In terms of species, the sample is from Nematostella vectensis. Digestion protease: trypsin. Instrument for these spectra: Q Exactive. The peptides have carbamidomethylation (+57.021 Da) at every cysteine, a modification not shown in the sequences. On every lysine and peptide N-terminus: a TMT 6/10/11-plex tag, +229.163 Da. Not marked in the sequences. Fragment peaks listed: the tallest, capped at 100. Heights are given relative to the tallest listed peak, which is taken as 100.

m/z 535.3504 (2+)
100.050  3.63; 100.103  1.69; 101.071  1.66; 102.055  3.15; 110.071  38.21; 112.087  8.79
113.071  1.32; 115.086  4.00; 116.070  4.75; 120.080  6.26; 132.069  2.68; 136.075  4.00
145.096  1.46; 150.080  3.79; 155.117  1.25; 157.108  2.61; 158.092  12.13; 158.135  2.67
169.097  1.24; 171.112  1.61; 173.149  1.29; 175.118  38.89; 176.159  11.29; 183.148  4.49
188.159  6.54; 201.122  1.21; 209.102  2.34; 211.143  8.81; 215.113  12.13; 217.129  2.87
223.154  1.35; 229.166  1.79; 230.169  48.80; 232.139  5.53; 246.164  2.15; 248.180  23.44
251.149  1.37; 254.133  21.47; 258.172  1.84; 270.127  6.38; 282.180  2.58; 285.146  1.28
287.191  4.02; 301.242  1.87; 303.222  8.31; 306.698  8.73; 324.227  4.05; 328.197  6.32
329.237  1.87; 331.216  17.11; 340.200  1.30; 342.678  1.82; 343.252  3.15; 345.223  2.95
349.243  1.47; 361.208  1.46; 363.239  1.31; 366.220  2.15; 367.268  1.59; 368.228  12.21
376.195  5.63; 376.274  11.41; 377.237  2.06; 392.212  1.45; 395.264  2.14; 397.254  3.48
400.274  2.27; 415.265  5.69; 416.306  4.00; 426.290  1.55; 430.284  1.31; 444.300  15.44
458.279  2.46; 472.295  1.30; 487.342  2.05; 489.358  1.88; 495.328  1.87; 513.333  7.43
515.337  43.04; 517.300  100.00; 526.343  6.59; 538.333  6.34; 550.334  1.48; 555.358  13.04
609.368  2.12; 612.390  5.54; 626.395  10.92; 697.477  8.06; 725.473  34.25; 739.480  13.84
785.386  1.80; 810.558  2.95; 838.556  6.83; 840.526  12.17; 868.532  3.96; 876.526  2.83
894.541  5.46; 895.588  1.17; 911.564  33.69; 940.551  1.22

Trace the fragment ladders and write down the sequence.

Since the precursor at m/z 535.3504 has charge 2+, its neutral mass is 1068.686 Da.

Take water plus a proton (19.018) as the start and read the y series from the C-terminus:
y1 175.118: +156.100 = R
y2 232.139: +57.021 = G
y3 345.223: +113.084 = L/I
y5 555.358: +210.135 = a gap consistent with L/I + P
y6 626.395: +71.037 = A
y7 739.480: +113.085 = L/I
From the end of the y ladder to the whole peptide (MH+): 330.21 = T with the terminal +229.16

Take a proton (1.007) as the start and read the b series from the N-terminus:
b1 331.216: +330.209 = T with the terminal +229.16
b2 444.300: +113.084 = L/I
b3 515.337: +71.037 = A
b4 612.390: +97.053 = P
b5 725.473: +113.083 = L/I
b6 838.556: +113.083 = L/I
From: last b ion; to: whole peptide (MH+ - H2O); difference: 213.13 = a gap consistent with G + R, or N + V

Result: TIAPLIGR, 1068.686 Da (calculated). The mass differences alone cannot distinguish L from I.

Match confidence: secure, 99%
Marked peaks: intact tag at 230.169, b3+ at 515.337, y1+ at 175.118, b5+ at 725.473, b1+ at 331.216, b2+ at 444.300, y7+ at 739.480, y5+ at 555.358, y1-NH3+ at 158.092, y2-NH3+ at 215.113, y6+ at 626.395, imm. R-NH3 at 112.087, a1+ at 303.222, a5+ at 697.477, b6+ at 838.556, precursor-H2O++ at 526.343, y5-NH3+ at 538.333, y3-NH3+ at 328.197, b4+ at 612.390, y2+ at 232.139, PLI internal at 324.227, a2+ at 416.306, a6+ at 810.558, y3+ at 345.223, y1-H2O+ at 157.108, IAP internal at 282.180, IAPL internal at 395.264, y6-NH3+ at 609.368, a3+ at 487.342, b2-H2O+ at 426.290